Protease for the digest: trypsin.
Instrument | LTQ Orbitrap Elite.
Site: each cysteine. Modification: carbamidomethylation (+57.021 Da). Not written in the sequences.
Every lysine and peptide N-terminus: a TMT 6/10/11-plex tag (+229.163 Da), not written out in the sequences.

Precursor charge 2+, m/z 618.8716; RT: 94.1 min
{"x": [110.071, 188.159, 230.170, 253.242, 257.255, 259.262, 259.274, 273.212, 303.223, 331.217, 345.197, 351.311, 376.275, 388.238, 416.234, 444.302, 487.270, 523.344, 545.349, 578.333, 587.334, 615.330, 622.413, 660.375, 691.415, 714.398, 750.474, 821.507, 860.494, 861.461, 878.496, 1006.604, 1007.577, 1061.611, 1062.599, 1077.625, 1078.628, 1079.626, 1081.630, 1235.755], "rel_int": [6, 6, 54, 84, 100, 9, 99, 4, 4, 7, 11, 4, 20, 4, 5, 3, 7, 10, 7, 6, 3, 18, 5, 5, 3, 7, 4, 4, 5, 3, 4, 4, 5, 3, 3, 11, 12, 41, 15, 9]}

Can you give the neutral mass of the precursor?
1235.729 Da, obtained as 2 × (m/z − 1.00728).

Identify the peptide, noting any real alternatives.
DAAQVFK (0.99)

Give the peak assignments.
ion	m/z
tag ion	230.17
y1	376.28
b4	615.33
b1	345.20
y2	523.34
b5	714.40
b3	487.27
y3	622.41
b2	416.23
y4	750.47
y5	821.51
a2	388.24
a4	587.33
b6	861.46

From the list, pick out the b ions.
b1, b2, b3, b4, b5 and b6.

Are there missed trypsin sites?
Zero missed sites.

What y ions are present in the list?
y1, y2, y3, y4 and y5.

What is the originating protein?
Spectrin beta (MGAL_10B013997, A0A8B6ERW8), residues 1087 to 1093.